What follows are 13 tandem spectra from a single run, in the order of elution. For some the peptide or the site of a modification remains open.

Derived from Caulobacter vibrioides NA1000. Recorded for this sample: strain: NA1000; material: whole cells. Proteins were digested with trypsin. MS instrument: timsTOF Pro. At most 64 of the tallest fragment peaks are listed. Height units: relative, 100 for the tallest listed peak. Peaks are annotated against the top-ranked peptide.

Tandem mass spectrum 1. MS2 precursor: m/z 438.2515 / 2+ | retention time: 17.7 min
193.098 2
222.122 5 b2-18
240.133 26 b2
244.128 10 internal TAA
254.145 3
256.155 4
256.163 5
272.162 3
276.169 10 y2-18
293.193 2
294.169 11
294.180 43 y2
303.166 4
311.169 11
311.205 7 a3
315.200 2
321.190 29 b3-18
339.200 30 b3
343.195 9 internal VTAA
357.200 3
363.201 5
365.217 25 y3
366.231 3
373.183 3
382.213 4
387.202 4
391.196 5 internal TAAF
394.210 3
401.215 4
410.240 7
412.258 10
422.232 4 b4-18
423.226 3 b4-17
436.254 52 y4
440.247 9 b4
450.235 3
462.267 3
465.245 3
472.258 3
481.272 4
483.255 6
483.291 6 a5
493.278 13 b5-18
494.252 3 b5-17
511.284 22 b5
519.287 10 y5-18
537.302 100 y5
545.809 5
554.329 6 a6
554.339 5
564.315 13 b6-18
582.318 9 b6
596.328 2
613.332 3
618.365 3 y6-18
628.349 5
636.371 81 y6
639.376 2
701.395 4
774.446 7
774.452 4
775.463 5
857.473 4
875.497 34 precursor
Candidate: (pyro)-EKVTAAFK
P(correct): 0.75

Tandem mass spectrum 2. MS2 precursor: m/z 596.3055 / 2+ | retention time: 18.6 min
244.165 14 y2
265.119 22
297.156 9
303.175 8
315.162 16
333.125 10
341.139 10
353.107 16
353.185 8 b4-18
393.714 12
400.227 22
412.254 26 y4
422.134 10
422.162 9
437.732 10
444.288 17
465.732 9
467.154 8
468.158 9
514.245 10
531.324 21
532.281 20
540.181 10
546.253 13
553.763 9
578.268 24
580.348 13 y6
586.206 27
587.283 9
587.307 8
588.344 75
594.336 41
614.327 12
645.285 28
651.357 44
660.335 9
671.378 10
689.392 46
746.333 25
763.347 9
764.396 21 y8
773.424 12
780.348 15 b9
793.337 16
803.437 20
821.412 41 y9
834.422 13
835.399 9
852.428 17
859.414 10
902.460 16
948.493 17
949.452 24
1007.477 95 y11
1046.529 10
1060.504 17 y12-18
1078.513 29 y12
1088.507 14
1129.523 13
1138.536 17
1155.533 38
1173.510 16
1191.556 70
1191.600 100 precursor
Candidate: LAGEGDS(-h2o)PAPAPK
P(correct): 0.55
Other possibilities: LAGEGD(-h2o)SPAPAPK (0.35)
These differ only in where the modification sits.

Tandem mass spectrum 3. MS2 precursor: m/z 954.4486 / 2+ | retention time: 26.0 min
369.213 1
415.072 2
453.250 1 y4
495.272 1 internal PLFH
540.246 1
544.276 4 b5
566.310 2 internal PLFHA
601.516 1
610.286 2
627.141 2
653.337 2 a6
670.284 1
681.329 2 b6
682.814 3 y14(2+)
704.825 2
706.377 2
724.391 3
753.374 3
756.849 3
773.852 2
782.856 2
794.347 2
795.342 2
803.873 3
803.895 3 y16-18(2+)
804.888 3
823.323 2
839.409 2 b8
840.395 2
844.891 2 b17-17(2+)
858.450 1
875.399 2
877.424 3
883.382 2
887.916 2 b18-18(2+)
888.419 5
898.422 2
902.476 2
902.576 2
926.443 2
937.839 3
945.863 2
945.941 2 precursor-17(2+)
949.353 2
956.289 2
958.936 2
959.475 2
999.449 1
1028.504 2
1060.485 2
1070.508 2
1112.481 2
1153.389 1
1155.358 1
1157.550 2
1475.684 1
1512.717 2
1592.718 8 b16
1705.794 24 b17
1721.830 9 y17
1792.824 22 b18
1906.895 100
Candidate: ADPLFHASAAGQSDSHLSP
P(correct): 0.90
Calculated monoisotopic mass: 1906.8810 Da
Precursor mass error: +0.9 ppm
Termini: one end was not made by the enzyme

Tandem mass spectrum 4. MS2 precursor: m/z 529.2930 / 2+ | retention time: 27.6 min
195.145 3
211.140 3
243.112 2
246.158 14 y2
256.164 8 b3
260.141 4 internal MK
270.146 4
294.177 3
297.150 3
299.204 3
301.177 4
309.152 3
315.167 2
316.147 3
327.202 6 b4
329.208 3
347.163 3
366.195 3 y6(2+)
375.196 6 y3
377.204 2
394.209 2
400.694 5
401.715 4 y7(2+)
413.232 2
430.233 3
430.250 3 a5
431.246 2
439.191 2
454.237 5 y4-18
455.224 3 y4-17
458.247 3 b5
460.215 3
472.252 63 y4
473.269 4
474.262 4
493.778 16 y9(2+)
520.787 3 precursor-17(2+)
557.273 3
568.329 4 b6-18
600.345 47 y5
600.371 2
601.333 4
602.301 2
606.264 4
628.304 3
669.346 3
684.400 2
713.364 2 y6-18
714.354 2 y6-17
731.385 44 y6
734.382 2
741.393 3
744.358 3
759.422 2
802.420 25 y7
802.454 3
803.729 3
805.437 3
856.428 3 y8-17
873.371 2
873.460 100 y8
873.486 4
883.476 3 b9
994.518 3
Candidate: ALAAMKPEAR
P(correct): 0.99
Calculated monoisotopic mass: 1056.5750 Da
Precursor mass error: -3.4 ppm
Termini: one end was not made by the enzyme

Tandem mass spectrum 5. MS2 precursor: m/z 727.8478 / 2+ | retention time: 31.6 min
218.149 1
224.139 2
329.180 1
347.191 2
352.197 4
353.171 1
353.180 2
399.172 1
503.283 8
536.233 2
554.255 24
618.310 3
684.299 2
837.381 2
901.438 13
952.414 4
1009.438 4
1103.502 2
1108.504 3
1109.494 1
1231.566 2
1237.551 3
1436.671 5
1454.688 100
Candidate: not identified

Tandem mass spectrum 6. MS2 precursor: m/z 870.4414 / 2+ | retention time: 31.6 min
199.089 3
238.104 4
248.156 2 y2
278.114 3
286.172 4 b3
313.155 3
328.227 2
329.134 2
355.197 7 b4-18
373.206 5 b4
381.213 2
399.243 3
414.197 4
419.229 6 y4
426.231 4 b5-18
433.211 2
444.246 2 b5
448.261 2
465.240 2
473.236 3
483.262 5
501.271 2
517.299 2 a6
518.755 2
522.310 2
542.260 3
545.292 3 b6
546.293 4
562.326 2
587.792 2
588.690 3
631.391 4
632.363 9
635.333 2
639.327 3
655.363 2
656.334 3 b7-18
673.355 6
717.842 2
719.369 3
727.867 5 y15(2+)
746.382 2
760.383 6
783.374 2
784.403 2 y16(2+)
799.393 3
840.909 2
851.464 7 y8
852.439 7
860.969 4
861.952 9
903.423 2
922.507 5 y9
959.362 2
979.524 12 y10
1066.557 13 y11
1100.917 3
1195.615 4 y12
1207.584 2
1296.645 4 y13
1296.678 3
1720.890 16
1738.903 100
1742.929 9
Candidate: TALSATQ(deam)SGAGYVLNGTK
P(correct): 0.95
Calculated monoisotopic mass: 1738.8737 Da
Precursor mass error: -3.2 ppm

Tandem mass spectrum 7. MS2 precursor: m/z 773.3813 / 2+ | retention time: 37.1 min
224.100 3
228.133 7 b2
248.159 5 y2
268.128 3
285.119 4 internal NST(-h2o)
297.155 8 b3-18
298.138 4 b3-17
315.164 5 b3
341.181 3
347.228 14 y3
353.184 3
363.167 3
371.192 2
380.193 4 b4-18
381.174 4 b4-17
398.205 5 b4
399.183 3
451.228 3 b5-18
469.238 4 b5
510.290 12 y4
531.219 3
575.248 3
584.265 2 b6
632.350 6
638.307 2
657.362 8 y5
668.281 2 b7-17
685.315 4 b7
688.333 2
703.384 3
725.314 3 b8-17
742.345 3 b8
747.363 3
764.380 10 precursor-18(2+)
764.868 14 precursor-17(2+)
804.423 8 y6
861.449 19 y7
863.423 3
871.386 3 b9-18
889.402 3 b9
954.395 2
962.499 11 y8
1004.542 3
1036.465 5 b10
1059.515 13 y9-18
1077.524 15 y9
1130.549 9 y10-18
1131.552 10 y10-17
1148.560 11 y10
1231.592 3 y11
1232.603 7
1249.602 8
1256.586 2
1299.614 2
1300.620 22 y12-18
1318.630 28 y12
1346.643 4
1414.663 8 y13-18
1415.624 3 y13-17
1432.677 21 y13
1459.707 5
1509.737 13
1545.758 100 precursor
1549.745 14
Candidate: LNST(-h2o)ADTGFFYVTK
P(correct): 0.70
Other possibilities: LNS(-h2o)TADTGFFYVTK (0.20)
These differ only in where the modification sits.

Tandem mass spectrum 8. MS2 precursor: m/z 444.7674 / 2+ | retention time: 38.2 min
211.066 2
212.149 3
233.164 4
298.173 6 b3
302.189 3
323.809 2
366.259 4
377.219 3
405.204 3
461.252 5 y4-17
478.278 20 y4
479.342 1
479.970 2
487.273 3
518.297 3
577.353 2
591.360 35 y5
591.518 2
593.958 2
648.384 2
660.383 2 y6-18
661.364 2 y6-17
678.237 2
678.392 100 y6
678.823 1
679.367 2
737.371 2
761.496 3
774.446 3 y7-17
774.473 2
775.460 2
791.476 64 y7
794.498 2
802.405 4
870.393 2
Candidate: PLSLGFVR
P(correct): 0.99
Calculated monoisotopic mass: 887.5229 Da
Precursor mass error: -3.0 ppm
Termini: one end was not made by the enzyme

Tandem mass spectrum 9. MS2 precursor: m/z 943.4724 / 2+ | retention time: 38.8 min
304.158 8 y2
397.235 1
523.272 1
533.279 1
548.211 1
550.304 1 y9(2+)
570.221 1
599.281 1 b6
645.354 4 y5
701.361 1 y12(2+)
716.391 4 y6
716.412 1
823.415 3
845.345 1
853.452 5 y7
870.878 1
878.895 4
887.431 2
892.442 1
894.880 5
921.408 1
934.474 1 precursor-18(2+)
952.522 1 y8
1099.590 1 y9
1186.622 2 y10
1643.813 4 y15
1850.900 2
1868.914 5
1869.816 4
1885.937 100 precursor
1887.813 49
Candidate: LENGANTSFVHALLDER
P(correct): 0.99
Calculated monoisotopic mass: 1884.9330 Da
Precursor mass error: -1.5 ppm
Termini: one end was not made by the enzyme

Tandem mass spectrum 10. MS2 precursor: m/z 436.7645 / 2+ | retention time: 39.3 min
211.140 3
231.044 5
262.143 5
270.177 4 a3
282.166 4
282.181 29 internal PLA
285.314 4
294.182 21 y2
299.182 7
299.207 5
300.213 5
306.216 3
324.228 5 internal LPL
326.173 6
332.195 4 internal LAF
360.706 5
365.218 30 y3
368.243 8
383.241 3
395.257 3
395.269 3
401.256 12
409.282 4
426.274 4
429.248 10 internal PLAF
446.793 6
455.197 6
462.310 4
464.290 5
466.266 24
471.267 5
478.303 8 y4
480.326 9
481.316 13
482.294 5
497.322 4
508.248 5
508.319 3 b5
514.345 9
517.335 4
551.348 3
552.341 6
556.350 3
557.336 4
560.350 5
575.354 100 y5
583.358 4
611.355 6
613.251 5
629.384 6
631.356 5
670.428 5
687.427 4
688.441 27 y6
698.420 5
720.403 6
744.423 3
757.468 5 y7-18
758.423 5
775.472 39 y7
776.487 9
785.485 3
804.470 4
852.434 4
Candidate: PSLPLAFK
P(correct): 0.99
Calculated monoisotopic mass: 871.5167 Da
Precursor mass error: -2.6 ppm
Termini: one end was not made by the enzyme

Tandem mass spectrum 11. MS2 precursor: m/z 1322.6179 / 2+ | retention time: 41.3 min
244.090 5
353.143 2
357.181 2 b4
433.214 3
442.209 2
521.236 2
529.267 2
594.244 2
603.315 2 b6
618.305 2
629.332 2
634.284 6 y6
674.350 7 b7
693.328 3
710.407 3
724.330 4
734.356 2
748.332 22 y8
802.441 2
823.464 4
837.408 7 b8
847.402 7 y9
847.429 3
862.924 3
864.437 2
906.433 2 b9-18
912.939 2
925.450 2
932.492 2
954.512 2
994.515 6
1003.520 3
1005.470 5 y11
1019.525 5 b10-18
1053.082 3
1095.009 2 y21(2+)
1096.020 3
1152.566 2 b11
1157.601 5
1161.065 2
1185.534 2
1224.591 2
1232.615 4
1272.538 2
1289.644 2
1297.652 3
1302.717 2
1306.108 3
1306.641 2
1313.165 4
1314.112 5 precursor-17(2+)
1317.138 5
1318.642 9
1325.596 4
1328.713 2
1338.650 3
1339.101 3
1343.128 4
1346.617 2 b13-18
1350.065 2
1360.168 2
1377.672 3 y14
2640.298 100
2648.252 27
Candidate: LN(deam)GAVFAYSIDDPQFSAVGGGSNSNR
P(correct): 0.85
Calculated monoisotopic mass: 2643.2201 Da
Precursor mass error: +0.4 ppm

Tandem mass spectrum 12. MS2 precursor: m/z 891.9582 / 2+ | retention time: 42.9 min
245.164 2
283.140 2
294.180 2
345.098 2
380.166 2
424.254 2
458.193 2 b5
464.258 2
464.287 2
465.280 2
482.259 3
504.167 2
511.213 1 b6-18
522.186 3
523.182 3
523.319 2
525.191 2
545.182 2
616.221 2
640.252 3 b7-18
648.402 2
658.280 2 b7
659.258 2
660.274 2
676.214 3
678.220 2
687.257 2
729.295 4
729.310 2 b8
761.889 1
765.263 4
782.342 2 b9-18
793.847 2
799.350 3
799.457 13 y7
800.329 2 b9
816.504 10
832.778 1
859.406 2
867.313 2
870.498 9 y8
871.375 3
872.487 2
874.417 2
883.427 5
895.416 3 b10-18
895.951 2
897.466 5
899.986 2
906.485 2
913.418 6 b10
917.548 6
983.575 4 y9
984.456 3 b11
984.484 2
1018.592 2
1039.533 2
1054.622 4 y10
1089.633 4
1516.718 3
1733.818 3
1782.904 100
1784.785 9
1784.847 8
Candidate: LN(deam)GGDAEAALAPIEAELK
P(correct): 0.85
Calculated monoisotopic mass: 1781.9047 Da
Precursor mass error: -1.6 ppm

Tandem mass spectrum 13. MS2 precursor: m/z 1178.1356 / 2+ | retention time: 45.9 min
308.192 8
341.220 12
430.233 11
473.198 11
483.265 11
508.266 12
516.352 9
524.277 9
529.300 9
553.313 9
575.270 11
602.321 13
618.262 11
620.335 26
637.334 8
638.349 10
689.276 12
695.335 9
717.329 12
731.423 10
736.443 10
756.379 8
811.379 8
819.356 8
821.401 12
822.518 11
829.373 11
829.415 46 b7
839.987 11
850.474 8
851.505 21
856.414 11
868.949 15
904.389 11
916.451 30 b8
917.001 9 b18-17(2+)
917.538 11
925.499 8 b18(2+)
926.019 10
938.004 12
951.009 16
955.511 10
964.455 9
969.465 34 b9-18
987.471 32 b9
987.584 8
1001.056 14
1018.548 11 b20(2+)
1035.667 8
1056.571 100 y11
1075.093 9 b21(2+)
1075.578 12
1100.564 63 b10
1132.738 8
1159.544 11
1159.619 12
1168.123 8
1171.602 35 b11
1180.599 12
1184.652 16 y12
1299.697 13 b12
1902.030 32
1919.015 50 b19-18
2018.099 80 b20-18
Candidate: DVDWTVLSAIAKPPLAATSVIGM
P(correct): 0.90
Calculated monoisotopic mass: 2354.2556 Da
Precursor mass error: +0.5 ppm
Termini: one end was not made by the enzyme